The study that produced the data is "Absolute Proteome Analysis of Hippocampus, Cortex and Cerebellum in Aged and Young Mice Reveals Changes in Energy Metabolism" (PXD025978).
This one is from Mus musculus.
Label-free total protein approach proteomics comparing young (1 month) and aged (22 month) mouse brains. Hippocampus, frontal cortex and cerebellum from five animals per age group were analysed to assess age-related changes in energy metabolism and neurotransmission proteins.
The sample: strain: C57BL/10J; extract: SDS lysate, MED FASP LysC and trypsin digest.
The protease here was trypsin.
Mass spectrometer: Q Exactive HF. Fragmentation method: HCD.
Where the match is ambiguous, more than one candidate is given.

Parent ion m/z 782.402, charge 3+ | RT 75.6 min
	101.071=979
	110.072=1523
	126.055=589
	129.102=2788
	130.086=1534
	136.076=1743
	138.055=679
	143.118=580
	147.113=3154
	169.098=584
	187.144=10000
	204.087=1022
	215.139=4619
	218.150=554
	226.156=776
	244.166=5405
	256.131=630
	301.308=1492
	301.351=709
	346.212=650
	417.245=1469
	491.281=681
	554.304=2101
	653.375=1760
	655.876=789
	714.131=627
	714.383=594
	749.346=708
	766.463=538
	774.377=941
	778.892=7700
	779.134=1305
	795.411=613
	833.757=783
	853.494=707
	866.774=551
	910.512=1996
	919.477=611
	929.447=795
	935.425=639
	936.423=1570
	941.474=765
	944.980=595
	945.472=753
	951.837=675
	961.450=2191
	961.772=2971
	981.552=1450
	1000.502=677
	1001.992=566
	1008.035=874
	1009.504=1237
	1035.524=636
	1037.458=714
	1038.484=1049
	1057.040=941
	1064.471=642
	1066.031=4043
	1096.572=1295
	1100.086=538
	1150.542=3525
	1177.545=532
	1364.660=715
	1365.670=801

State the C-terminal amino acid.
Lysine, written K.

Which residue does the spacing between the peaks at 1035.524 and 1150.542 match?
Subtraction gives 115.018, which matches the residue mass of aspartate (D) (115.027).

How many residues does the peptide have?
22 residues long.

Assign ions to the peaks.
147.113 is y1 +K; 346.212 is y3 +AQ; 417.245 is y4 +A; 554.304 is y5 +H; 653.375 is y6 +V; 766.463 is y7 +I; 853.494 is y8 +S; 910.512 is y9 +G; 981.552 is y10 +A; 491.281 is y10 2+; 1096.572 is y11 +D; 944.980 is y18 2+; 1009.504 is y19 2+ +E; 1066.031 is y20 2+ +L; 215.139 is b2 +TI; 1035.524 is b9; 1150.542 is b10 +D; 1364.660 is b12 +VD; 1000.502 is b19 2+; 129.102 is y1-H2O; 130.086 is y1-NH3; 1057.040 is y20-H2O 2+; 187.144 is a2; 101.071 is imm(Q); 110.072 is imm(H); 136.076 is imm(Y); 1365.670 is b12 isotope

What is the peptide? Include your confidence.
TILEMRYGADVDAGSIVHAAQK (99%)

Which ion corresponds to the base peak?
mz=187.144; ion=a2; description=the first 2 residues (TI), charge 1+, minus CO

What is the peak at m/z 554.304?
The signal at m/z 554.304 is annotated y5: the last 5 residues (HAAQK), charge 1+.

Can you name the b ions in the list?
b2, b9, b10, b12 and b19.

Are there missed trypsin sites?
Yes; the enzyme missed 1, after R6.